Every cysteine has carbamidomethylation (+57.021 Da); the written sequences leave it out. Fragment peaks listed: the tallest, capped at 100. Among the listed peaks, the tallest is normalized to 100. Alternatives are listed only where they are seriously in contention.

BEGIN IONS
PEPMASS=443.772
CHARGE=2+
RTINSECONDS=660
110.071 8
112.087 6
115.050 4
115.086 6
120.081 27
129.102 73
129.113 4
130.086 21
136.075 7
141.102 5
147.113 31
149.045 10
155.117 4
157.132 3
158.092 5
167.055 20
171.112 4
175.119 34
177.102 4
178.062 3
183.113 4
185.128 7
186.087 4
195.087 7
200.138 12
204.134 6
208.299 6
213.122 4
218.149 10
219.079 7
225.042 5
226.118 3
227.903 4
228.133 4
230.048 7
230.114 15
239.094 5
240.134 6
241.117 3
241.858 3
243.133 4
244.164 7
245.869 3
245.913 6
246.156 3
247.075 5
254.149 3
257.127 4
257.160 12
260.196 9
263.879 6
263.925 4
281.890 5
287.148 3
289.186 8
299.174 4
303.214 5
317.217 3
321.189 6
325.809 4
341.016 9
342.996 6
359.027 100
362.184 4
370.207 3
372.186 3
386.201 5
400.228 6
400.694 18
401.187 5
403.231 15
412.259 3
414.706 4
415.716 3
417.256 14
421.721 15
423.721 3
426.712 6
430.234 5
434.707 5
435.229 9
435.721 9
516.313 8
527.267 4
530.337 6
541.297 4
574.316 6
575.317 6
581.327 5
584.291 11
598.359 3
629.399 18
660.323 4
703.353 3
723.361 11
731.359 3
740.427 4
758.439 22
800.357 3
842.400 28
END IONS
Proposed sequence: KELINAAK (prob. 0.99)
Chemical formula: C39H71N11O12; Calculated mass: 885.5284 Da; Share of listed intensity explained: 27%; Bond coverage: 7 of 7; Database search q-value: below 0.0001
Ion assignments: 129.102: y1-H2O, 147.113: y1, 758.439: y7, 130.086: y1-NH3, 629.399: y6, 403.231: y4, 200.138: y2-H2O, 218.149: y2, 289.186: y3, 516.313: y5, 240.134: b2-H2O, 386.201: y4-NH3, 581.327: b5-NH3, 740.427: b7, 241.117: b2-NH3, 598.359: b5

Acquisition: The enzyme used for digestion was trypsin. Spectra were recorded on Q Exactive using HCD fragmentation.